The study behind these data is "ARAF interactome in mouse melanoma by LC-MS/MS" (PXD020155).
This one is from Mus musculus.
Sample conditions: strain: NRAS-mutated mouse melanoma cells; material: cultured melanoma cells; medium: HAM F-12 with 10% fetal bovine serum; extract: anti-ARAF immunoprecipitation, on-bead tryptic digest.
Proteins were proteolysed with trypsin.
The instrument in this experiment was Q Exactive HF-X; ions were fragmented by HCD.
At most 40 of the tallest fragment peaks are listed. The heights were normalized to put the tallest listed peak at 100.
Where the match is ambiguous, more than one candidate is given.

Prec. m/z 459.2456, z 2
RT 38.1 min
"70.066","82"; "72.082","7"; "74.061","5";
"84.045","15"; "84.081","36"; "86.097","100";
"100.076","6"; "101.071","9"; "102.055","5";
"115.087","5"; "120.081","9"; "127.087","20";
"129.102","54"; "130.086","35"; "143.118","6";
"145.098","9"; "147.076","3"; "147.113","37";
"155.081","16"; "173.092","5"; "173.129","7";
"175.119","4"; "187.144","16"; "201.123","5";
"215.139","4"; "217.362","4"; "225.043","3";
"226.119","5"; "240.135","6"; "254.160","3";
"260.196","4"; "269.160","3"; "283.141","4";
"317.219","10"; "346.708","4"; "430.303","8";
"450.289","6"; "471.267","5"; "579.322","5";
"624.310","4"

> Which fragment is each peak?
ion	m/z
y1 +K	147.113
y4 +ERF	579.322
y5++ +L	346.708
b5	624.310
y1-H2O	129.102
y1-NH3	130.086
a1	84.045
immonium K-NH3	84.081
immonium L/I	86.097
immonium Q	101.071
immonium E	102.055
immonium F	120.081

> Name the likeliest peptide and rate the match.
(pyro)-QNLERFK
Est. probability: 0.99

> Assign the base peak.
The ion immonium L/I accounts for m/z 86.097: the immonium ion of leucine or isoleucine.